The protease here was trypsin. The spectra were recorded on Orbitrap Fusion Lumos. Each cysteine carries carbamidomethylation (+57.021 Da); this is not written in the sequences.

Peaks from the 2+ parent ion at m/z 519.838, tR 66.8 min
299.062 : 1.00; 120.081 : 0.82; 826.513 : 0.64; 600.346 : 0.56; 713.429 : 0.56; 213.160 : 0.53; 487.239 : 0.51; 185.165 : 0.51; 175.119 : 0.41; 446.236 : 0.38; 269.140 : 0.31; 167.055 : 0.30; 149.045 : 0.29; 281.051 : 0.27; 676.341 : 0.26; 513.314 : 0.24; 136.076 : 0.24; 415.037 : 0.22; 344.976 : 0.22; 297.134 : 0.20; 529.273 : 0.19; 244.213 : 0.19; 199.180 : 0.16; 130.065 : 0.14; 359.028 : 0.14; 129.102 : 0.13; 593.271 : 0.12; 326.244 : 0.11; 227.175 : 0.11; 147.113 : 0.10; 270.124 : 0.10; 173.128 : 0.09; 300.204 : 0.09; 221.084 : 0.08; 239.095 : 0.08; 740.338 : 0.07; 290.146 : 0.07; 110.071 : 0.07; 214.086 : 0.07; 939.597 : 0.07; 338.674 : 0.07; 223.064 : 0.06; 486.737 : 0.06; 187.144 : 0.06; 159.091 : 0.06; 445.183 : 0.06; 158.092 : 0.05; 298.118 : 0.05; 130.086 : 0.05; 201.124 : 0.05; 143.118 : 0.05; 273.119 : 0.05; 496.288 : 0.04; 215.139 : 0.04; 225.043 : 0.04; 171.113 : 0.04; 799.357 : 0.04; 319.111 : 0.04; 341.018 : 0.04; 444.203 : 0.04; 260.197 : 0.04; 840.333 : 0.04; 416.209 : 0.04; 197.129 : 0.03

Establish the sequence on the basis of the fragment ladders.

With a charge of 2+, the precursor at m/z 519.838 amounts to 1037.661 Da as a neutral molecule.

The y series is read from the C-terminus and starts from water plus a proton (19.018):
y1 175.119: +156.101 = R
y ion 513.314: +338.195 = unidentified residues
y ion 600.346: +87.032 = S
y ion 713.429: +113.083 = L/I
y ion 826.513: +113.084 = L/I
y ion 939.597: +113.084 = L/I
Last y -> MH+ (whole peptide): 99.07 = V

With a proton (1.007) as the starting point, the b ladder from the N-terminus reads:
b2 213.160: +212.153 = tentatively L/I + V, order unknown
b3 326.244: +113.084 = L/I

What the steps support is VLLLS[gap 338.195]R; they leave the rest open. Each L may be isoleucine.

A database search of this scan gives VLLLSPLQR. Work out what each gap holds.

The gap of 338.195 is PLQ, calculated 338.195.
Calculated mass 1037.660 Da; observed 1037.661 Da.

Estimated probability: 99%
Assignments:
y1: 175.119
y4: 513.314
y5: 600.346
y6: 713.429
y7: 826.513
y8: 939.597
b2: 213.160
b3: 326.244
y1-NH3: 158.092
y4-NH3: 496.288
a2: 185.165